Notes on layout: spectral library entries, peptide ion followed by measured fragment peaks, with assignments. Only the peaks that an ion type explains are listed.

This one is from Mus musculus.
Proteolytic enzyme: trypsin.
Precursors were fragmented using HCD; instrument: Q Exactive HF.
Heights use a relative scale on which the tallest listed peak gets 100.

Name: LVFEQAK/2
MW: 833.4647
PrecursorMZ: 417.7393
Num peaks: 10
120.081 61 Imm-F
129.102 100 y1-H2O
130.086 46 y1-NH3
147.113 61 y1
185.165 84 a2
201.123 22 y2-NH3
405.176 17 FEQ internal
617.325 48 b5
622.318 85 y5
721.389 16 y6
Estimated confidence: 98%

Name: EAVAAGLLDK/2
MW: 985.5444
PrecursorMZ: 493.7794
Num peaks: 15
129.102 95 y1-H2O
130.086 30 y1-NH3
147.113 52 y1
173.092 42 a2
183.076 28 b2-H2O
201.088 48 b2
262.140 30 y2
282.145 41 b3-H2O
353.181 28 b4-H2O
375.225 29 y3
545.333 53 y5
616.367 81 y6
687.404 100 y7
725.421 32 b8
786.477 29 y8
Estimated confidence: 99%